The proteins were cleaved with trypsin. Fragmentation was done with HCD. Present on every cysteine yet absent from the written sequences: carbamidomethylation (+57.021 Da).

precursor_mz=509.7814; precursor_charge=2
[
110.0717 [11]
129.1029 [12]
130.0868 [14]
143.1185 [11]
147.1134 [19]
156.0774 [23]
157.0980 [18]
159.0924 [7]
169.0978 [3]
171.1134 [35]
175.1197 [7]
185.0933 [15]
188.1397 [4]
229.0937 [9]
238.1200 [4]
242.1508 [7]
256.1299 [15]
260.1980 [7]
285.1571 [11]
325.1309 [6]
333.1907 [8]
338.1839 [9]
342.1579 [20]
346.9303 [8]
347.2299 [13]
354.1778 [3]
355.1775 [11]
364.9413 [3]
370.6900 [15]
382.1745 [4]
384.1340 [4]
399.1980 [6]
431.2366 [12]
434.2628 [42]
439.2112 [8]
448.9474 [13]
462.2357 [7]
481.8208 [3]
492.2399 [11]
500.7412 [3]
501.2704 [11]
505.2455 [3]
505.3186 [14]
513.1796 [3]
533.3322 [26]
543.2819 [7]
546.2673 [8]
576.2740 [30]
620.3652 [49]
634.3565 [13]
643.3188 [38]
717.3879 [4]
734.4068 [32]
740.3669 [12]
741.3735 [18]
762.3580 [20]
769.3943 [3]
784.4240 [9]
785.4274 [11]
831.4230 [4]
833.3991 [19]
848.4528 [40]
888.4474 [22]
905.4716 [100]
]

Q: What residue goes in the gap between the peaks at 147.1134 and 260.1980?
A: Observed 113.0846, residue mass 113.0841, matched to leucine or isoleucine (L/I).

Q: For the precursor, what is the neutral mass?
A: 1017.548 Da, from (m/z − 1.00728) × 2.

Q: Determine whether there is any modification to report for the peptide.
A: No, none to report.

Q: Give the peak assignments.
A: {"147.1134": "y1+ +K", "260.1980": "y2+ +L", "347.2299": "y3+ +S", "434.2628": "y4+ +S", "533.3322": "y5+ +V", "620.3652": "y6+ +S", "734.4068": "y7+ +N", "848.4528": "y8+ +N", "905.4716": "y9+ +G", "171.1134": "b2+ +IG", "285.1571": "b3+ +N", "399.1980": "b4+ +N", "129.1029": "y1-H2O+", "130.0868": "y1-NH3+", "717.3879": "y7-NH3+", "831.4230": "y8-NH3+", "888.4474": "y9-NH3+", "382.1745": "b4-NH3+", "143.1185": "a2+", "501.2704": "parent-NH3++", "229.0937": "internal NN"}

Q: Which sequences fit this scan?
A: IGNNSVSSLK, almost certain

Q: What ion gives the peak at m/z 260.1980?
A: Ion: y2+. m/z: 260.1980. Corresponds to the last 2 residues (LK), charge 1+.

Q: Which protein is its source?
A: Mediator of RNA polymerase II transcription subunit 12-like protein (MED12L, Q86YW9), residues 1191 to 1200.